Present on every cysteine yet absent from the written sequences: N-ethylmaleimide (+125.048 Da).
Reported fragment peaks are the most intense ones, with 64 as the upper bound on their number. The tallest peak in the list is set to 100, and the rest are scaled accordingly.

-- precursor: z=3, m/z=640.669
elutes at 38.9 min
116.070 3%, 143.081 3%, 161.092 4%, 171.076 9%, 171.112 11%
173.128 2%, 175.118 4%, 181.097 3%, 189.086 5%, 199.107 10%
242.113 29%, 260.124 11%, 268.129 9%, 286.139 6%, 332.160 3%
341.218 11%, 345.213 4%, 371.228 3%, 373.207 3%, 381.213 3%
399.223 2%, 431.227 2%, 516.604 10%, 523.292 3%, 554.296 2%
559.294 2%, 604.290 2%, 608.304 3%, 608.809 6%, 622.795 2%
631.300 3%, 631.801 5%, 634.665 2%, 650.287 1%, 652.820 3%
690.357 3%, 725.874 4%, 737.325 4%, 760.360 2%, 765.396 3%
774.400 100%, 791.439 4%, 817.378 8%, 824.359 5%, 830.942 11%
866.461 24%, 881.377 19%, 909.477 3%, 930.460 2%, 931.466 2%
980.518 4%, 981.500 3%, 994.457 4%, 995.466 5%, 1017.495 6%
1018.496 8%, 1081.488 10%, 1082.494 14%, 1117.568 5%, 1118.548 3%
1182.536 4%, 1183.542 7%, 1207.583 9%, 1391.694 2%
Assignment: STALPAYVHAGREPEPPK, 0.99
Mods: none
Theoretical neutral mass: 1918.9901 Da
Cleavages seen: 9 of 17
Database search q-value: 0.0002
Observed mass: 1918.985 Da
Order not shown by the fragments: S1-T2, P5-A6, Y7-V8, G11-P14, P16-K18
Ion assignments: 161.092 a2 | 171.076 b2-H2O | 171.112 y3²⁺ | 189.086 b2 | 242.113 b3-H2O | 260.124 b3 | 332.160 int. PAY | 341.218 y3 | 345.213 a4 | 373.207 b4 | 431.227 int. PAYV | 554.296 y15³⁺ | 559.294 y10²⁺ | 634.665 prec-H2O³⁺ | 690.357 y12²⁺ | 725.874 b14²⁺ | 765.396 y14-H2O²⁺ | 774.400 y14²⁺ | 830.942 y15²⁺ | 866.461 y16²⁺ | 909.477 y8 | 980.518 y9 | 1117.568 y10

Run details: The study's record names Yarrowia lipolytica and Rhodotorula toruloides. Conditions of this sample: strain: IFO0880; material: cells; method: label-free data-dependent acquisition, Orbitrap Fusion Lumos. For digestion, trypsin was used. Ions fragmented via HCD.